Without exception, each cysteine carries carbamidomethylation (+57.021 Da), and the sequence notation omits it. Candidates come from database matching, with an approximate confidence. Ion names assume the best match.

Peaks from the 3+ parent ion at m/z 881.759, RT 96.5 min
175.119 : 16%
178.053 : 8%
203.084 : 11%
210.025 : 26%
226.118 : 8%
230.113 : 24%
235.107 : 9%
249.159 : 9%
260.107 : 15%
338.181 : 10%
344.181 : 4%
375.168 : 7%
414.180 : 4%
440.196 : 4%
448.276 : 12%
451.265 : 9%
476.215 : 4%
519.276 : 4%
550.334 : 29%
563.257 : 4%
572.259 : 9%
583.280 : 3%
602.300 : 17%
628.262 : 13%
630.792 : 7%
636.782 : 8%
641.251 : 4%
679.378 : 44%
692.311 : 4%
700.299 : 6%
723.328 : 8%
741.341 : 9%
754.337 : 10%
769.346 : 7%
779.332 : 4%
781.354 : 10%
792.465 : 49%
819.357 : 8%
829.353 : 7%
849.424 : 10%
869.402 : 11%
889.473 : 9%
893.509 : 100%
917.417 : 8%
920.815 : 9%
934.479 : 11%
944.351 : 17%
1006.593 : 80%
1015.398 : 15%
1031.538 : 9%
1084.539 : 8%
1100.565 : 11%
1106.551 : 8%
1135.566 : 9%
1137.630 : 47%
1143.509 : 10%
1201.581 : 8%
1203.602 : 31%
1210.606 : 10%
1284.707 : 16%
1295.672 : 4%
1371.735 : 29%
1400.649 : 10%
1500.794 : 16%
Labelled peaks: 175.119: y1 +R, 338.181: y2 +Y, 451.265: y3 +L, 550.334: y4 +V, 679.378: y5 +E, 792.465: y6 +I, 893.509: y7 +T, 1006.593: y8 +L, 1137.630: y9 +M, 1284.707: y10 +F, 1371.735: y11 +S, 1500.794: y12 +E, 1084.539: y18^2, 375.168: b3 +MDK, 476.215: b4 +T, 563.257: b5 +S, 700.299: b6 +H, 829.353: b7 +E, 1015.398: b9 +DA, 1143.509: b10 +K, 572.259: b10^2, 636.782: b11^2 +E, 819.357: b14^2 +SFM, 628.262: b11-NH3^2, 917.417: b16-H2O^2, 235.107: internal SF, 344.181: internal TIE
What it could be:
  MDKTSHEDAKESFMLTIEVLYR (0.90)
PTMs: none
Molecular formula: C115H183N29O38S2
Theoretical neutral mass: 2642.2720 Da
Bond coverage: 18 of 21
Order taken from the database: M1-K3, D8-A9

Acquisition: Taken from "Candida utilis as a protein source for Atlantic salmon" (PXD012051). The sample is from Salmo salar. The sample: material: blood plasma. The peptides come from proteins digested with trypsin. Recorded on Q Exactive.